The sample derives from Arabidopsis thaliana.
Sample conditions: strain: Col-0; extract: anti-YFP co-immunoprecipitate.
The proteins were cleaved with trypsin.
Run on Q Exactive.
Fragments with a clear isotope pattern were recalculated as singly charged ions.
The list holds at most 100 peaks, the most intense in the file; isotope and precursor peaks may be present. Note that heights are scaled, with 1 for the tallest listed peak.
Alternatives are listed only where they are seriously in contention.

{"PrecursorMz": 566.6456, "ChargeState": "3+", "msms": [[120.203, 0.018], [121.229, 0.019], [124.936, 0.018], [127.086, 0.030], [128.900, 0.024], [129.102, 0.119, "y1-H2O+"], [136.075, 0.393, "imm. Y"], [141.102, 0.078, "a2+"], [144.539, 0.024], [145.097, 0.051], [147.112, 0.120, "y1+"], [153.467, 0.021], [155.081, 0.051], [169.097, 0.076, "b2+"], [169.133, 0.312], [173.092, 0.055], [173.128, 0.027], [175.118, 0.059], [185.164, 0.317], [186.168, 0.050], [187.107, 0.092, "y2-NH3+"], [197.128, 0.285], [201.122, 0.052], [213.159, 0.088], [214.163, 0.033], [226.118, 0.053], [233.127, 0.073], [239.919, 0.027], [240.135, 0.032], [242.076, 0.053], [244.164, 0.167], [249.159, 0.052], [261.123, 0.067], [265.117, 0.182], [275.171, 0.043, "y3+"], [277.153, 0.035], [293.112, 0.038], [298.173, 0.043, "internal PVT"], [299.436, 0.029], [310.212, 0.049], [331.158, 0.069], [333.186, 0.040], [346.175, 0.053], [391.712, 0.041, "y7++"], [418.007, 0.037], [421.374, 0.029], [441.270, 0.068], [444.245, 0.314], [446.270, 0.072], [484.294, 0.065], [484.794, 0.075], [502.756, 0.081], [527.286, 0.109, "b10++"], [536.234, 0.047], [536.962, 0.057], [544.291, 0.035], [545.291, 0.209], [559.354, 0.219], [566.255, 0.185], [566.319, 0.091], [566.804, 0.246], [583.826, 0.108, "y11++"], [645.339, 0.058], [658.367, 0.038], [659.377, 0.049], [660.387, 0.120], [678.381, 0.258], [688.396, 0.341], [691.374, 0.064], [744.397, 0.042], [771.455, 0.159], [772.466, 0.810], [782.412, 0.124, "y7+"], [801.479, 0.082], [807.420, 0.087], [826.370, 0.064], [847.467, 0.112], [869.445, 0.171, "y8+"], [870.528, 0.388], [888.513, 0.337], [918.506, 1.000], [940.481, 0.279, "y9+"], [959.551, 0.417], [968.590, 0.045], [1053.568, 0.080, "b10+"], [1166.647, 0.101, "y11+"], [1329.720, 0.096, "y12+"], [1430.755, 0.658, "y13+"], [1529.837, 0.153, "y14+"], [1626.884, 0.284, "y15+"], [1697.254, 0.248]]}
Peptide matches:
  APVTYIIASHQLEAGK 99%
Molecular formula: C77H124N20O23
Theoretical neutral mass: 1696.9148 Da
Error: +0.1 ppm
Explained intensity: 26%
Backbone bonds with an ion: 11 of 15
Observed mass: 1696.915 Da
Residues the ladder does not order: Q11-E13, A14-G15